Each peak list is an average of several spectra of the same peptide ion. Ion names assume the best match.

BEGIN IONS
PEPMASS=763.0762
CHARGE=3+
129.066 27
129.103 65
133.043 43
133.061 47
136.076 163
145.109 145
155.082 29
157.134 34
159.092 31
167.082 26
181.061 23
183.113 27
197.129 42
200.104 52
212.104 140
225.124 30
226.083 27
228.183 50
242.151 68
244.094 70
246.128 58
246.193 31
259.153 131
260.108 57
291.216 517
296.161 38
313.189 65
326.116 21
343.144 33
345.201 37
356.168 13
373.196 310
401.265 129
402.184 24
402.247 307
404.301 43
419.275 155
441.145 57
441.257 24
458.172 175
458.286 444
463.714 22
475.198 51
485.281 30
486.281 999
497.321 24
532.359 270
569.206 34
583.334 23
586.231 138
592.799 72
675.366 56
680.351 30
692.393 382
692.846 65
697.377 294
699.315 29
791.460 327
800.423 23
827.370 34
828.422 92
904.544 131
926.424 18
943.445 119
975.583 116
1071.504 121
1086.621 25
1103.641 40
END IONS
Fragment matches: [(291.216, "y1 +K[iTRAQ4plex]"), (419.275, "y2 +Q"), (532.359, "y3 +L"), (692.393, "y4 +C[Carbamidomethyl]"), (791.460, "y5 +V"), (904.544, "y6 +I"), (975.583, "y7 +A"), (1103.641, "y8 +Q"), (259.153, "b1 +[iTRAQ4plex]-N"), (373.196, "b2 +N"), (486.281, "b3 +L"), (583.334, "b4 +P"), (697.377, "b5 +N"), (828.422, "b6 +M"), (943.445, "b7 +D"), (1071.504, "b8 +Q"), (401.265, "y2-H2O"), (402.247, "y2-NH3"), (675.366, "y4-NH3"), (1086.621, "y8-NH3"), (356.168, "b2-NH3"), (680.351, "b5-NH3"), (926.424, "b7-NH3"), (345.201, "a2"), (458.286, "a3"), (800.423, "a6"), (200.104, "int QA"), (212.104, "int PN"), (242.151, "int QL"), (244.094, "int DQ"), (260.108, "int VC[Carbamidomethyl]"), (313.189, "int LQA"), (343.144, "int PNM"), (402.184, "int C[Carbamidomethyl]LQ"), (458.172, "int PNMD"), (586.231, "int PNMDQ"), (699.315, "int PNMDQL"), (133.043, "imm C(cam)"), (145.109, "intact tag")]
Ranked matches:
  [iTRAQ4plex]-NNLPNMDQLQAIVC[Carbamidomethyl]LQK[iTRAQ4plex] | 99%
Modified residues: an iTRAQ 4-plex tag on the N-terminus, carbamidomethylation on C14 and an iTRAQ 4-plex tag on K17
Formula: C92[13C]6H167N27[15N]2O29S2
Calculated monoisotopic mass: 2286.2068 Da
Cleavages seen: 16 of 16
Stretches of unproven order: none

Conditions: Species of origin: Plasmodium falciparum. MS2 fragmentation method: HCD.